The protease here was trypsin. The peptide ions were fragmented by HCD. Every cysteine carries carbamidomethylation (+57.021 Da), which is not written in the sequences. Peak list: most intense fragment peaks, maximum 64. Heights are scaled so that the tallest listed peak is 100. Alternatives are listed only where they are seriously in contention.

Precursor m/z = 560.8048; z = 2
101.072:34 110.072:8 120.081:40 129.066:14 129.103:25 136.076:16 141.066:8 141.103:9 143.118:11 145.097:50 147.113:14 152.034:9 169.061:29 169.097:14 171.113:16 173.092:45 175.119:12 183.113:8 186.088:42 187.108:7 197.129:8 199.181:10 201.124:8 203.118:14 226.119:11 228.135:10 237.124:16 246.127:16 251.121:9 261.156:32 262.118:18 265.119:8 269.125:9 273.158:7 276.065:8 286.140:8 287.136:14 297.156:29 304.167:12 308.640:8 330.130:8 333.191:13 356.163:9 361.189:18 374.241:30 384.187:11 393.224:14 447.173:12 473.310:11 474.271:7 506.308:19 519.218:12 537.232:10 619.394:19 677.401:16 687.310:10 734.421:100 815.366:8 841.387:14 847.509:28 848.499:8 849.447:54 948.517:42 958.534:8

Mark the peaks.
120.081: Imm-F; 145.097: a(2); 173.092: b(2); 175.119: y(1); 286.140: int(AVD); 330.130: int(VDD); 393.224: y(3); 506.308: y(4); 619.394: y(5); 734.421: y(6); 849.447: y(7); 948.517: y(8)

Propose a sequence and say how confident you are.
TAVDDIIAFR
Confidence in the match: 99%
Lower-ranked matches: none found